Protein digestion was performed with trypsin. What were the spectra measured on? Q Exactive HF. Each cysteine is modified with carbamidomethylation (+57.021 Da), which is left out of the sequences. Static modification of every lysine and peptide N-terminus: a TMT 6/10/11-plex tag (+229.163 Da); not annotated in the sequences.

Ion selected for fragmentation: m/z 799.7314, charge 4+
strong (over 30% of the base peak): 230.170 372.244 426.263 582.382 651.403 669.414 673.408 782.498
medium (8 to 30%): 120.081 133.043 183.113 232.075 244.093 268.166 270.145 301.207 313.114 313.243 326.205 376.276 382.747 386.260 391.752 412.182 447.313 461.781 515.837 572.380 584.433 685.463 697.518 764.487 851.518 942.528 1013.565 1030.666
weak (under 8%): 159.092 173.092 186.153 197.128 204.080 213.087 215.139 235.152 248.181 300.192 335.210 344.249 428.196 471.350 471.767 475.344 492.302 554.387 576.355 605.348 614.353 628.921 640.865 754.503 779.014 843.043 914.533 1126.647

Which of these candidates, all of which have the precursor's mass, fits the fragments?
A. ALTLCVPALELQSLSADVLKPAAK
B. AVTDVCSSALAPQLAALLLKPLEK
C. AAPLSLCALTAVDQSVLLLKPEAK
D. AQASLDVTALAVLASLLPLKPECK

(C)

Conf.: 0.99
Assigned peaks:
133.043	immonium C(cam)
173.092	int. TA
197.128	int. LT-H2O
204.080	int. CA-CO
215.139	int. LT
230.170	cleaved tag
232.075	int. CA
244.093	int. DQ
300.192	int. SVL
301.207	b1
344.249	a2
372.244	b2
376.276	y1
447.313	y2
471.350	int. LK
515.837	y5²⁺
554.387	a4
572.380	y6²⁺
576.355	y3
582.382	b4
584.433	int. LLK
628.921	y7²⁺
651.403	b5-H2O
669.414	b5
673.408	y4
685.463	y8²⁺
697.518	int. LLLK
754.503	a6
764.487	b6-H2O
782.498	b6
914.533	a7
942.528	b7
1013.565	b8
1030.666	y5
1126.647	b9